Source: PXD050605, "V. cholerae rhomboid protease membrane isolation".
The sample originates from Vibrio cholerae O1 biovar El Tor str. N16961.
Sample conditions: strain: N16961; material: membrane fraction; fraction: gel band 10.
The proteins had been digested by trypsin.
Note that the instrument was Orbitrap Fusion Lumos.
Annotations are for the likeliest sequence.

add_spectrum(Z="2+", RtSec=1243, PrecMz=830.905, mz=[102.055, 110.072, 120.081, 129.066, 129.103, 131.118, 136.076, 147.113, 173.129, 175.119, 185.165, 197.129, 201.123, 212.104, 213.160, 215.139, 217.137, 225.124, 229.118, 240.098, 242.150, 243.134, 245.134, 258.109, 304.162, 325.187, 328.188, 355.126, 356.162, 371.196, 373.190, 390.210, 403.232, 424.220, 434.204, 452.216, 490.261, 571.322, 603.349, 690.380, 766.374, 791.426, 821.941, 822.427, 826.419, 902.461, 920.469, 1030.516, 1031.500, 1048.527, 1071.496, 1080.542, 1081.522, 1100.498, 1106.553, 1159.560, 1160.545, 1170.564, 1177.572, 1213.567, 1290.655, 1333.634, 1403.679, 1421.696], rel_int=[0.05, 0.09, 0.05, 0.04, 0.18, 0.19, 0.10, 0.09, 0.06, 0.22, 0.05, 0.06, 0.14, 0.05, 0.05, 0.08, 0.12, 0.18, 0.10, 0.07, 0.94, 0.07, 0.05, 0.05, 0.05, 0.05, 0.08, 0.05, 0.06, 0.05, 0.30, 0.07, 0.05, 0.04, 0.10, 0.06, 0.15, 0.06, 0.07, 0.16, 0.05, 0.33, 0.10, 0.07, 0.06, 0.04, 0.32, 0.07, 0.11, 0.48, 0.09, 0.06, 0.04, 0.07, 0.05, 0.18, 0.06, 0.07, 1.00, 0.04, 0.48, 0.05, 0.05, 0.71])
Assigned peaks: 175.119 y1 +R, 390.210 y3 +SQ, 826.419 y7, 1071.496 y9 +NM, 1170.564 y10 +V, 1333.634 y11 +Y, 229.118 b2 +DI, 328.188 b3 +V, 373.190 y3-NH3, 201.123 a2, 110.072 immonium H, 136.076 immonium Y
Call: DIVYVNMHLADSQR, very strong
PTMs: none
Elemental formula: C71H113N21O23S
Backbone bonds with an ion: 7 of 13
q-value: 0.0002
Species: Vibrio cholerae
Measured neutral mass: 1659.795 Da
Residues the ladder does not order: D1-I2, N6-M7, H8-D11, S12-Q13